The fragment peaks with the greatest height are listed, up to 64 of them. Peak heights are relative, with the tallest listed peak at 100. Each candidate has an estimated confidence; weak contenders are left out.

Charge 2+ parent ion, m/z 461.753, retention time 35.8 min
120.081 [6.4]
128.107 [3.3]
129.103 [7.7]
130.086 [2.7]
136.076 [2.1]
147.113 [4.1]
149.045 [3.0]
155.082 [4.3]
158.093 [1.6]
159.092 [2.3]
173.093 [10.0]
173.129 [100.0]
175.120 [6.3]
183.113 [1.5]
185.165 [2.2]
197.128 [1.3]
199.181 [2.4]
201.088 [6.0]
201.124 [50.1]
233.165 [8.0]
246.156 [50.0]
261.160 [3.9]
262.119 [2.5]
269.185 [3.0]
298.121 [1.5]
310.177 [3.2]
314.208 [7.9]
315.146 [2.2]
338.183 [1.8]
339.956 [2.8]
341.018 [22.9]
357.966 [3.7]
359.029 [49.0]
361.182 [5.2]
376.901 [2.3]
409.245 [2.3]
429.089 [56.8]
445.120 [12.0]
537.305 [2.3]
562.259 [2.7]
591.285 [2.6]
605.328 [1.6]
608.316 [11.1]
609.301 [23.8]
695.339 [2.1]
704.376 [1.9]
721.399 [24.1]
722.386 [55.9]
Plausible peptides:
* TVLFTN[+0.9840]AR: secure
PTMs: deamidation on N6
Elemental formula: C41H67N11O13
Theoretical neutral mass: 921.4920 Da
Bond coverage: 5 of 7
Protein match: Exosome RNA helicase MTR4 (MTREX, P42285)
Protein positions: 495-502
Organism: Homo sapiens
Measured neutral mass: 921.491 Da
Residues whose order the peaks leave open: T1-V2, F4-T5
Fragment assignments: {"y1 +R": 175.120, "y2 +A": 246.156, "y3 +N[+0.9840]": 361.182, "y5 +FT": 609.301, "y6 +L": 722.386, "b2 +TV": 201.124, "b3 +L": 314.208, "y1-17": 158.093, "y5-18": 591.285, "y6-18": 704.376, "b2-18": 183.113, "a2": 173.129, "int(LF-28)": 233.165, "int(LF)": 261.160, "immonium F": 120.081}

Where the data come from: Source organism: Homo sapiens. Digest: trypsin. Fragmentation type: HCD.